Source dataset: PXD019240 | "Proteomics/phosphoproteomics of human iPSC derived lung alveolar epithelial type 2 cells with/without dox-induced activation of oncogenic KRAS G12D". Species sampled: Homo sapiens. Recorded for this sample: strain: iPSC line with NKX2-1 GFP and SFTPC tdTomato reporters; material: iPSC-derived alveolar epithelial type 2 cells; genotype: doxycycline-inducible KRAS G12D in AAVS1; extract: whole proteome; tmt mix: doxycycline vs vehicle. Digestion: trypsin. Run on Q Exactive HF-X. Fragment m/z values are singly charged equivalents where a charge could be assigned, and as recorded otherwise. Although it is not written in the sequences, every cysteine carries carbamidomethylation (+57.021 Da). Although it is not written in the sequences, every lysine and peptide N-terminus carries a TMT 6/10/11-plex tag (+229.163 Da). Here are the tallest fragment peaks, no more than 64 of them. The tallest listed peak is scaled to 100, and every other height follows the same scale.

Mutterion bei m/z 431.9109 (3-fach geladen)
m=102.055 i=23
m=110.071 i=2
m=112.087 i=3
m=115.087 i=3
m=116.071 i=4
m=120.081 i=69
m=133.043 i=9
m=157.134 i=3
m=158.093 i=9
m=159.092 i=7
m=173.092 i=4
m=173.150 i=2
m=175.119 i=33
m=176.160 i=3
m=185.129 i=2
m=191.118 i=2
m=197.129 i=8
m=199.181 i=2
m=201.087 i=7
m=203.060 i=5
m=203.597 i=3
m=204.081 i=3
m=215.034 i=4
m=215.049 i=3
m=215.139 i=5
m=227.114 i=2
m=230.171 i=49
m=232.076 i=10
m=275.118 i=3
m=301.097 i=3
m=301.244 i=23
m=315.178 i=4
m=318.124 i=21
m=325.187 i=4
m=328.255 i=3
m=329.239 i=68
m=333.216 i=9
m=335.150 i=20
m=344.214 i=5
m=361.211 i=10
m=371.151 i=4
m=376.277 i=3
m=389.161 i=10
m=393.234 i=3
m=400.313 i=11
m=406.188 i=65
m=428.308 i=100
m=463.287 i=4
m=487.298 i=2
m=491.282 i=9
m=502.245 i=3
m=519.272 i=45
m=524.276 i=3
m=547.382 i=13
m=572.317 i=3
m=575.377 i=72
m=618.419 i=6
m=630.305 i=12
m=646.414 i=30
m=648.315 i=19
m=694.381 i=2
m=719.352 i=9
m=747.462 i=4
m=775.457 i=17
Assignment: VVFAELACR - high, 99%
Modifications: only the fixed ones
Chemical formula: C55[13C]4H97N14[15N]O15S
Intensity explained: 86%
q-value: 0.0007
Protein: ATP-binding cassette sub-family F member 1 (ABCF1, Q8NE71)
Position in protein: 751-759
Taxon: Homo sapiens
Precursor neutral mass: 1292.711 Da
Peak assignments:
m/z 428.308: b2
m/z 575.377: b3
m/z 120.081: immonium F
m/z 329.239: b1
m/z 406.188: y3
m/z 230.171: intact tag
m/z 519.272: y4
m/z 175.119: y1
m/z 646.414: b4
m/z 102.055: immonium E
m/z 301.244: a1
m/z 318.124: y2-NH3
m/z 335.150: y2
m/z 648.315: y5
m/z 775.457: b5
m/z 547.382: a3
m/z 630.305: y5-H2O
m/z 400.313: a2
m/z 232.076: internal-AC
m/z 389.161: y3-NH3
m/z 158.093: y1-NH3
m/z 133.043: immonium C(cam)
m/z 719.352: y6
m/z 201.087: internal-AE
m/z 618.419: a4
m/z 747.462: a5
m/z 173.092: internal-AE-CO
m/z 112.087: immonium R-NH3
m/z 204.081: internal-AC-CO
m/z 157.134: internal-LA-CO
m/z 203.597: y3++
m/z 502.245: y4-NH3
m/z 185.129: internal-LA